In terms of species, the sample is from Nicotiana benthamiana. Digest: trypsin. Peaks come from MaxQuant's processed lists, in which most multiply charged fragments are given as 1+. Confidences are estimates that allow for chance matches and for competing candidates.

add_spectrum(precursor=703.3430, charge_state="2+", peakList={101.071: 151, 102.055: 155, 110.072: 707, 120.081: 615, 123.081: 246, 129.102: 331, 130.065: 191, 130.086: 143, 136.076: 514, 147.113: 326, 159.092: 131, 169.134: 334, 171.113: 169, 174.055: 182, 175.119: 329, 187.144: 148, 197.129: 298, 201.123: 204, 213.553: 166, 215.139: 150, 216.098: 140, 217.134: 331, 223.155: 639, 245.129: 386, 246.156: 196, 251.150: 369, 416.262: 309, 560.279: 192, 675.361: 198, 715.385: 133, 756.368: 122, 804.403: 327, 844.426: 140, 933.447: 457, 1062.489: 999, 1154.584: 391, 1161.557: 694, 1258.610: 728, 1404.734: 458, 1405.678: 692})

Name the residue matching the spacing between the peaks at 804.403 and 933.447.
The observed gap, 129.044, agrees with the residue mass of glutamate (E), 129.043.

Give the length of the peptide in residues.
12 residues long.

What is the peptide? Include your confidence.
FPVEEEC(+57.02)VGIAR (high)

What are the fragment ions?
102.055: immonium E | 120.081: immonium F | 169.134: PV-CO internal | 171.113: GI internal | 175.119: y1+ | 197.129: PV internal | 217.134: a2+ | 245.129: b2+ | 246.156: y2+ | 416.262: y4+ | 675.361: y6+ | 804.403: y7+ | 933.447: y8+ | 1062.489: y9+ | 1161.557: y10+ | 1258.610: y11+ | 1405.678: p+

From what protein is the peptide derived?
Uncharacterized protein LOC104217591 (LOC104217591, A0A1U7VW52, Nicotiana sylvestris), residues 58 to 69 (not unique: other genes encoding it, 2).

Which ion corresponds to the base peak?
The ion observed at m/z 1062.489 is y9+. It represents the last 9 residues (EEECVGIAR), charge 1+.

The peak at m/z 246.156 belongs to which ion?
What appears at m/z 246.156 is y2+, namely the last 2 residues (AR), charge 1+.